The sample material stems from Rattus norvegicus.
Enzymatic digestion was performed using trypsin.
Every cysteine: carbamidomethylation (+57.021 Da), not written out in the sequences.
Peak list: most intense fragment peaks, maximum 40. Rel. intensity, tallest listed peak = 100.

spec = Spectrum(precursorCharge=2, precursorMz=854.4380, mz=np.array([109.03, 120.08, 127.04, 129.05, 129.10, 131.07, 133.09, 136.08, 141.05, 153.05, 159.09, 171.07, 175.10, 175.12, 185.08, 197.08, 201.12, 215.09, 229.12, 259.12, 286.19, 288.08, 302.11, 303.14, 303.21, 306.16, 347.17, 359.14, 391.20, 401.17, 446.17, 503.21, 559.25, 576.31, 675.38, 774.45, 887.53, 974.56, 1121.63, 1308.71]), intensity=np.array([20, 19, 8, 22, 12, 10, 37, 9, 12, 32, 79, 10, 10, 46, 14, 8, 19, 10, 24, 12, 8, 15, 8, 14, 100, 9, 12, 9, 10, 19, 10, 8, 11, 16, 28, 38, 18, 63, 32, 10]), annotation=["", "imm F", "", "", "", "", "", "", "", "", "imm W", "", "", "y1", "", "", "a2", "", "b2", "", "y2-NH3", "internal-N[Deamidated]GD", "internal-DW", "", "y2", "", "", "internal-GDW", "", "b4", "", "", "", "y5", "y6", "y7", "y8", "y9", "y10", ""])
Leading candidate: LN[Deamidated]GDWFSIVVASDKR
Posterior probability: 0.98
Close rivals: none found
Elemental formula: C77H118N20O24 | Theoretical neutral mass: 1706.8628 Da | Precursor mass error: -0.8 ppm | Share of listed intensity explained: 63% | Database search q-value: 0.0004 | Precursor neutral mass: 1706.861 Da | Order not fixed by the main ion series: L1-N2, G3-D4, A11-D13